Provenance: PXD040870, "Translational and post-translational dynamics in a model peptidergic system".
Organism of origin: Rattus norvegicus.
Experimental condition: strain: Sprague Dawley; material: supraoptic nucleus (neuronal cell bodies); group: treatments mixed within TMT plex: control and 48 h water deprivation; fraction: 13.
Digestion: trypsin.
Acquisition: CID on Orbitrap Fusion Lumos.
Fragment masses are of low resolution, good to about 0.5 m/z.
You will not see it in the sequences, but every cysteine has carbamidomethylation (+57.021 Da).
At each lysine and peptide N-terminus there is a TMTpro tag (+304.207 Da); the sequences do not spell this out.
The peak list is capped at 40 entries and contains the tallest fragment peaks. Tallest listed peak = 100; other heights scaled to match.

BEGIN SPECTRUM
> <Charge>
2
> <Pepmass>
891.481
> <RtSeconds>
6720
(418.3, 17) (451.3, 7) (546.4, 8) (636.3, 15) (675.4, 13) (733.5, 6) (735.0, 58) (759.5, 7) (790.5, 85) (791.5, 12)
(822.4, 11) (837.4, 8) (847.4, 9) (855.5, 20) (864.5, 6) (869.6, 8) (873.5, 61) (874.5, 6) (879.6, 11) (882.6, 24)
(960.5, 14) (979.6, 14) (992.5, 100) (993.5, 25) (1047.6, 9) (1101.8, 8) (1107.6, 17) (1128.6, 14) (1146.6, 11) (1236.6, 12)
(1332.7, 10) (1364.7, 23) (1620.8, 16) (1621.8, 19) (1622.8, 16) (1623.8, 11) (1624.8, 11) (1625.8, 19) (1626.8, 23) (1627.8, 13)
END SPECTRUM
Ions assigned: y8 992.5 | b4 790.5 | y8 M+1 993.5 | precursor-H2O++ 882.6 | y11 1364.7 | b1 418.3 | y9 1107.6 | y4 636.3 | b8-H2O 1128.6 | b6 960.5 | b3 675.4 | b4 M+1 791.5 | y10 1236.6 | y6 822.4 | b8 1146.6 | b9 1332.7 | b7 1047.6 | b5 847.4 | b2 546.4
Best hit: LQEDGLSVWFQR (confidence 0.99)
Molecular formula: C75[13C]7H125N19[15N]2O23; Calculated monoisotopic mass: 1780.9433 Da; Backbone bonds with an ion: 9 of 11; From protein: Phosphoinositide phospholipase C (Plcd3, A0ABK0LMR7); Protein positions: 83-94; Organism: Rattus norvegicus; Precursor neutral mass: 1780.947 Da